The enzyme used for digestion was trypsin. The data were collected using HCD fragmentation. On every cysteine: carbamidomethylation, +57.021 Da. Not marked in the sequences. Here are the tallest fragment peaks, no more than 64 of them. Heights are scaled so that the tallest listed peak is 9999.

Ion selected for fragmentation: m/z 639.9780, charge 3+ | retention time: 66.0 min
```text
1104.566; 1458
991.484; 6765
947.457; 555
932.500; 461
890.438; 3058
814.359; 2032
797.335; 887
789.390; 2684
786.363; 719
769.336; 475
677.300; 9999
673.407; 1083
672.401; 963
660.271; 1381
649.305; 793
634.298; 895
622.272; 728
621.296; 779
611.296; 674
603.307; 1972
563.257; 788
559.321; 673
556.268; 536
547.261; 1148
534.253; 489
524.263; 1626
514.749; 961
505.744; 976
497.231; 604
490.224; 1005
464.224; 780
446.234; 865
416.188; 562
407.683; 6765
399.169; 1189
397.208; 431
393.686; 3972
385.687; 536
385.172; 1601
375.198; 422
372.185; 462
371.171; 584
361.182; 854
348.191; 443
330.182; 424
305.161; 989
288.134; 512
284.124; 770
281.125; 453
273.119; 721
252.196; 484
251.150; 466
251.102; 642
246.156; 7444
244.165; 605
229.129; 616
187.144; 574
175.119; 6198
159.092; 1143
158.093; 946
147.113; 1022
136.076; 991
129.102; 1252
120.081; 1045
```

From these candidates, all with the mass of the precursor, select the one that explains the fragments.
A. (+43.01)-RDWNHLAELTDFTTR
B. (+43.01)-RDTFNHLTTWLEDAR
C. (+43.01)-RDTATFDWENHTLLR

Answer B: (+43.01)-RDTFNHLTTWLEDAR. Ion types: b and y; matched: 1 for A, 16 for B and 2 for C.

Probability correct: 99%
Fragment matches:
* 677.300 = b5
* 246.156 = y2
* 407.683 = b6 2+
* 991.484 = y8
* 175.119 = y1
* 890.438 = y7
* 789.390 = y6
* 814.359 = b6
* 603.307 = y5
* 1104.566 = y9
* 660.271 = b5-NH3
* 159.092 = W immonium
* 120.081 = F immonium
* 490.224 = y4
* 505.744 = b8-H2O 2+
* 514.749 = b8 2+
* 158.093 = y1-NH3
* 634.298 = precursor-NH3 3+
* 797.335 = b6-NH3
* 361.182 = y3
* 649.305 = b10-H2O 2+
* 563.257 = b4
* 464.224 = b7 2+
* 786.363 = a6
* 229.129 = y2-NH3
* 416.188 = b3
* 556.268 = b9-H2O 2+
* 288.134 = int(TW)
* 251.150 = int(HL)